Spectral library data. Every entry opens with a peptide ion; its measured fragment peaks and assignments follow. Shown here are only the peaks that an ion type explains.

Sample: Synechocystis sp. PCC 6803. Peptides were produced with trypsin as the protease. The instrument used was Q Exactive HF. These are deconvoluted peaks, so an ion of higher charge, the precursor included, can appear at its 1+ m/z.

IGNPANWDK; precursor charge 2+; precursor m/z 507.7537
129.1021 0.35 (y(1)-H2O)
130.0862 0.09 (y(1)-NH3)
143.1177 0.12 (a(2))
147.1127 0.18 (y(1))
171.1126 0.39 (b(2))
244.1293 0.05 (y(2)-H2O)
262.1392 0.13 (y(2))
283.1392 0.06 (int. NPA)
285.1552 0.20 (b(3))
448.2185 0.09 (y(3))
469.2196 0.04 (int. PANW)
562.2614 0.17 (y(4))
584.2449 0.14 (int. PANWD)
633.2977 0.08 (y(5))
712.3391 0.05 (y(6)-H2O)
730.3511 1.00 (y(6))
844.3941 0.08 (y(7))
901.4151 0.62 (y(8))
Confidence in the match: firm

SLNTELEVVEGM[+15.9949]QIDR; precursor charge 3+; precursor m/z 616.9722
102.0553 0.17 (imm. E)
173.1283 1.00 (a(2))
175.1189 0.48 (y(1))
201.1232 0.43 (b(2))
290.1450 0.21 (y(2))
531.2867 0.08 (y(4))
614.3282 0.13 (y(5)-CH4SO)
671.3472 0.29 (y(6)-CH4SO)
735.3442 0.47 (y(6))
787.3818 0.14 (b(7))
800.3898 0.34 (y(7)-CH4SO)
864.3873 0.36 (y(7))
899.4574 0.14 (y(8)-CH4SO)
963.4539 0.22 (y(8))
Confidence in the match: firm

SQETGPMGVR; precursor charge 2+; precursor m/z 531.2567
101.0713 0.03 (imm. Q)
102.0552 0.03 (imm. E)
104.0531 0.03 (imm. M)
175.1188 0.12 (y(1))
188.1027 0.03 (a(2))
198.0873 0.03 (b(2)-H2O)
199.0711 0.14 (b(2)-NH3)
216.0976 0.74 (b(2))
240.0976 0.02 (int. QE-H2O)
258.1081 0.03 (int. QE)
274.1866 0.02 (y(2))
327.1292 0.02 (b(3)-H2O)
328.1133 0.04 (b(3)-NH3)
331.2084 0.08 (y(3))
345.1400 0.10 (b(3))
446.1875 0.01 (b(4))
462.2500 0.02 (y(4))
559.3018 0.25 (y(5))
599.2956 0.02 (y(6)-NH3)
616.3228 0.48 (y(6))
717.3706 0.68 (y(7))
828.4020 0.13 (y(8)-H2O)
846.4129 1.00 (y(8))
957.4458 0.11 (y(9)-NH3)
Confidence in the match: firm

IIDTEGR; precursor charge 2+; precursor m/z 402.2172
102.0553 0.08 (imm. E)
158.0922 0.04 (y(1)-NH3)
159.0763 0.02 (int. EG-CO)
169.0605 0.21 (int. EG-H2O)
175.1187 0.69 (y(1))
187.0711 0.02 (int. EG)
189.0867 0.02 (int. DT-CO)
199.0712 0.02 (int. DT-H2O)
199.1802 0.60 (a(2))
215.1136 0.02 (y(2)-NH3)
217.0817 0.02 (int. DT)
227.1750 0.08 (b(2))
232.1401 0.13 (y(2))
361.1818 0.02 (y(3))
462.2299 0.25 (y(4))
559.2462 0.06 (y(5)-H2O)
560.2299 0.04 (y(5)-NH3)
577.2568 1.00 (y(5))
690.3409 0.28 (y(6))
Confidence in the match: firm